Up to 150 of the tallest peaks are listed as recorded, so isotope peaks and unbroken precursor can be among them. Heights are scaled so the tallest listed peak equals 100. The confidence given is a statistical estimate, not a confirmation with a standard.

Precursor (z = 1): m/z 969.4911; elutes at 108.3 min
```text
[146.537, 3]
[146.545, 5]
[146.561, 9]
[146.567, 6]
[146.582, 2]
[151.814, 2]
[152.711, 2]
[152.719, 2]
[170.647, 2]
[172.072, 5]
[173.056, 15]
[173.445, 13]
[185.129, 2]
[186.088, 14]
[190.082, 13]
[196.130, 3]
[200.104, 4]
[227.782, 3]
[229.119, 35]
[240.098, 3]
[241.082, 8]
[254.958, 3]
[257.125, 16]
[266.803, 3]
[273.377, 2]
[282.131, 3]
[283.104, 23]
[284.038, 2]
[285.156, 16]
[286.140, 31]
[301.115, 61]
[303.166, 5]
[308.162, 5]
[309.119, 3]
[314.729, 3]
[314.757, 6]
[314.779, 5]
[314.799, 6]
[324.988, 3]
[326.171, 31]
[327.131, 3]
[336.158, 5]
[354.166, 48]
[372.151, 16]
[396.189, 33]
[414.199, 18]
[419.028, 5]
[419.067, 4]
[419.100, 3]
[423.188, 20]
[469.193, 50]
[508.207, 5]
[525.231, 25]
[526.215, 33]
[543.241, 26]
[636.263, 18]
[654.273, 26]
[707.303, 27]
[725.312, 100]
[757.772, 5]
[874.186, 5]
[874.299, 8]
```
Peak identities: 241.082 = b2, 354.166 = b3, 469.193 = b4, 526.215 = b5, 654.273 = b6, 725.312 = b7, 508.207 = b5-H2O, 636.263 = b6-H2O, 707.303 = b7-H2O, 326.171 = a3, 173.056 = int DG, 185.129 = int AL, 186.088 = int GQ, 200.104 = int QA, 229.119 = int ID, 257.125 = int GQA, 286.140 = int IDG, 301.115 = int DGQ, 372.151 = int DGQA, 414.199 = int IDGQ
Candidate: (pyro)-QEIDGQALL, confident
Modified residues: cyclisation to pyroglutamate on the N-terminus; Calculated monoisotopic mass: 968.4815 Da; Explained intensity: 65%; Measured neutral mass: 968.484 Da; Order taken from the database: Q1-E2

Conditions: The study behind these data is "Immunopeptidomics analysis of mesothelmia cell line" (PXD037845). Sampled organism(s): Homo sapiens. The peptides were analyzed without enzymatic digestion. Instrument: Orbitrap Fusion.